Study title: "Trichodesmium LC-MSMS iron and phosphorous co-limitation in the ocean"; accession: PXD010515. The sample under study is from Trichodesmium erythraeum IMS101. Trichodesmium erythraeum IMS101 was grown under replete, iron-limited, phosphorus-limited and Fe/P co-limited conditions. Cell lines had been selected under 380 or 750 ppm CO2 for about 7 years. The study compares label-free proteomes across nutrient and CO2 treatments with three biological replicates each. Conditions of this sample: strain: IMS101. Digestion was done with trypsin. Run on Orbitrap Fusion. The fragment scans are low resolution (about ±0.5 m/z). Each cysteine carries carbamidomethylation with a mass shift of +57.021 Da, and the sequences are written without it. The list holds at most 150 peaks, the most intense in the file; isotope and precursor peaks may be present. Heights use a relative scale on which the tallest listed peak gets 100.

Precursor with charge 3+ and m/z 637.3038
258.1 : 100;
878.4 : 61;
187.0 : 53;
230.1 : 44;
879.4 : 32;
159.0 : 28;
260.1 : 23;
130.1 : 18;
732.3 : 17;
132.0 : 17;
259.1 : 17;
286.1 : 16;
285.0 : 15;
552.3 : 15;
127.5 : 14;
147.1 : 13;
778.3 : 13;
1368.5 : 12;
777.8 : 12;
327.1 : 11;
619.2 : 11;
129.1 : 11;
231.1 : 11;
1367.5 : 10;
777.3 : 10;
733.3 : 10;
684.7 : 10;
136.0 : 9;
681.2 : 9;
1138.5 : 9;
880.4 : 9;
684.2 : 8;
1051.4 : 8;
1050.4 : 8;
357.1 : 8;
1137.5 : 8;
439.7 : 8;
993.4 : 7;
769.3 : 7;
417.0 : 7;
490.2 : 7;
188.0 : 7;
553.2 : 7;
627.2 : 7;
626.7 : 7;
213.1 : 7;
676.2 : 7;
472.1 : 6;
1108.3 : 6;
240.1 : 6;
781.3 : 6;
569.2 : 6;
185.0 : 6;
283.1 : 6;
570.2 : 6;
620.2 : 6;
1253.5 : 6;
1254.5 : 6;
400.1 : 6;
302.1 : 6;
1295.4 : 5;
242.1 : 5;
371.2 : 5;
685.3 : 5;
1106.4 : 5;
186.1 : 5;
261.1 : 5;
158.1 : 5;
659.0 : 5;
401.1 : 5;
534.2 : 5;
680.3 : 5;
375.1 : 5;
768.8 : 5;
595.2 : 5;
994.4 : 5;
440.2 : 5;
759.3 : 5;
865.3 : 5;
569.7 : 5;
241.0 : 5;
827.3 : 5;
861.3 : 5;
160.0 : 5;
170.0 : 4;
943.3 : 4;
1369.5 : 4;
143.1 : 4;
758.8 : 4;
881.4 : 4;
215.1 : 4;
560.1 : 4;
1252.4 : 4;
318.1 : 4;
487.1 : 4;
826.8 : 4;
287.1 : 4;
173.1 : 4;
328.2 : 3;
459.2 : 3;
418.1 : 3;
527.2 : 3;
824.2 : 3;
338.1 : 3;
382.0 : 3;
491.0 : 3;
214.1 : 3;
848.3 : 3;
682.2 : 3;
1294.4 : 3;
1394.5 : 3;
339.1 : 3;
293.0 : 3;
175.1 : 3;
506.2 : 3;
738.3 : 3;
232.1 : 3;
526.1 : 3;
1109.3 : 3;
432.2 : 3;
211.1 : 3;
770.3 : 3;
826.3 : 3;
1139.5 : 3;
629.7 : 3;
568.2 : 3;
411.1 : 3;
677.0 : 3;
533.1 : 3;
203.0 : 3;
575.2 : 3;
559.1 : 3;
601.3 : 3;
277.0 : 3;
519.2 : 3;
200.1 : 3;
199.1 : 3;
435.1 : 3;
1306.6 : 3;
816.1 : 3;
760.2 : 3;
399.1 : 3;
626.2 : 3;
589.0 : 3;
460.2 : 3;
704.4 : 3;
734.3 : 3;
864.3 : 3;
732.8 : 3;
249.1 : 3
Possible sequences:
- AWVWDDSGDPTKYEIK (confidence 98%)
Monoisotopic mass: 1908.8894 Da; Error: +0.1 ppm; Explained intensity: 37%; Bonds covered: 12 of 15; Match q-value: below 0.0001; Protein match: Elongation factor G 2 (fusA2, Q10W80); Position in protein: 181-196; Protein's organism: Trichodesmium erythraeum; Observed mass: 1908.890 Da
Peak assignments:
y1	147.1
y2	260.1
y4	552.3
y5	680.3
y6	781.3
y7	878.4
y8	993.4
y9	1050.4
y10	1137.5
y12	1367.5
y12++	684.7
y13++	777.8
b2	258.1
b3	357.1
y1-H2O	129.1
y3-H2O	371.2
b2-H2O	240.1
a2	230.1
imm(Y)	136.0
imm(W)	159.0
y4 M+1	553.2
y7 M+1	879.4
y8 M+1	994.4